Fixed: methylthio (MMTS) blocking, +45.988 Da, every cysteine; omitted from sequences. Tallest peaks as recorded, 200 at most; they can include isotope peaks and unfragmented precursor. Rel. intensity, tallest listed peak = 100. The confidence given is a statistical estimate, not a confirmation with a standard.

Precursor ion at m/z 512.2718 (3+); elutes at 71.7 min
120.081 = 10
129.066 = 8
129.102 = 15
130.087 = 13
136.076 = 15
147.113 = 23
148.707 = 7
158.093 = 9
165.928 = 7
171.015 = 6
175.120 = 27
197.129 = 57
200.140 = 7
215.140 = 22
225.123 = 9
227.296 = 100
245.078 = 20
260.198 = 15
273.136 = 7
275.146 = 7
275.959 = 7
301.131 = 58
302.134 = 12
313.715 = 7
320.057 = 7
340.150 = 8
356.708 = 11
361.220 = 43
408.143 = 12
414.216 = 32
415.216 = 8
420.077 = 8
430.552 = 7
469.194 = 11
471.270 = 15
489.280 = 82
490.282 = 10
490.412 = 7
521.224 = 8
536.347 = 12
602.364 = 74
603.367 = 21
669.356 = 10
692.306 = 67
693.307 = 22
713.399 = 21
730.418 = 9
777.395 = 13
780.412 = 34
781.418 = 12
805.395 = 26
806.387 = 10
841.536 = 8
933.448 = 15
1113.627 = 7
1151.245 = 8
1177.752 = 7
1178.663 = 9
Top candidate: YHIYDLQIQSVR
Probability: 99%
Theoretical neutral mass: 1533.7940 Da; Bonds covered: 8 of 11; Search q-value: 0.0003; Stretches of unproven order: Y1-H2, Y4-D5, S10-V11
Labelled peaks: Imm-Y = 136.076; y1-NH3 = 158.093; y1 = 175.120; a2 = 273.136; b2 = 301.131; b2 isotope = 302.134; y6-H2O++ = 356.708; y3 = 361.220; b3 = 414.216; b3 isotope = 415.216; y4-H2O = 471.270; y4 = 489.280; y4 isotope = 490.282; y5 = 602.364; y5 isotope = 603.367; b5 = 692.306; b5 isotope = 693.307; y6-NH3 = 713.399; y6 = 730.418; a6 = 777.395; b6 = 805.395; b7 = 933.448

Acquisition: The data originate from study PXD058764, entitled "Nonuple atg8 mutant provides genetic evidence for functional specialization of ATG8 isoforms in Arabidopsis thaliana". This one is from Arabidopsis thaliana. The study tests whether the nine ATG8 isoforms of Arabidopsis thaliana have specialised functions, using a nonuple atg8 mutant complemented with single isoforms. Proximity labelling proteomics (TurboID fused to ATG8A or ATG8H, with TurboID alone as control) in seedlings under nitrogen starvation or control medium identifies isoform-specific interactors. Conditions of this sample: strain: Col-0; material: seedlings, 7-day-old; extract: streptavidin pull-down of biotinylated proteins, on-bead trypsin digest. Enzyme used for proteolysis: trypsin. Mass spectrometer: Orbitrap Exploris 480. Fragmentation method: HCD.